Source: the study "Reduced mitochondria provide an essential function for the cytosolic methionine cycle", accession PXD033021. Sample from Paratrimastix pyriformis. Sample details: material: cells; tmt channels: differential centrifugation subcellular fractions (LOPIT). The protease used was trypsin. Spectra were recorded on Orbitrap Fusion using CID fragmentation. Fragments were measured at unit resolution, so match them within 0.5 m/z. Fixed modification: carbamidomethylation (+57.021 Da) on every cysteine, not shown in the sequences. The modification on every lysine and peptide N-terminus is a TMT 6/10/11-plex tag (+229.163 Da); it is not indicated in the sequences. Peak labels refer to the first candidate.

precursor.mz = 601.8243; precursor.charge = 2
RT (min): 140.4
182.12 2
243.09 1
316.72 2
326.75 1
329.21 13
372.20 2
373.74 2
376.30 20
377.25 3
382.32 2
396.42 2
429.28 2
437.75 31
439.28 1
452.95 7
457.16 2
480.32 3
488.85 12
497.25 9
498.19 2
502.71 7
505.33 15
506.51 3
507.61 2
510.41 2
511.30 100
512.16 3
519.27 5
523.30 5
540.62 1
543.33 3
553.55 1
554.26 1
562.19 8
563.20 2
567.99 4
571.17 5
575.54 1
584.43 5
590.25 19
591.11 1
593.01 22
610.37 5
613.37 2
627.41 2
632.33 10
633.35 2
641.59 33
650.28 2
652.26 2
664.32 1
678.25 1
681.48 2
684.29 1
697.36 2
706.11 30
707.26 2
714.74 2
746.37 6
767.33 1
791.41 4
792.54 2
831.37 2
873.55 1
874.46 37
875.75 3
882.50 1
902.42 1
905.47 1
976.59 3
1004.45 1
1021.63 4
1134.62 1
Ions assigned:
- 329.21: y2
- 457.16: y3
- 571.17: y4
- 831.37: y6
- 372.20: b2
- 519.27: b3
- 632.33: b4
- 746.37: b5
- 874.46: b6
- 1021.63: b7
- 593.01: prec-18^2+
- 633.35: b4 13C
Hits: {"AAFLNQFY": "99%"}
PTMs: only the fixed ones | Elemental formula: C56[13C]4H84N11[15N]O14 | Explained intensity: 22% | Backbone bonds with an ion: 6 of 7 | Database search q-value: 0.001 | Protein: glutamate--tRNA ligase (PAPYR_6554, A0ABQ8UM84) | Protein positions: 262-269 | Neutral mass: 1201.634 Da | Termini: one end was not made by the enzyme | Order not fixed by the main ion series: A1-A2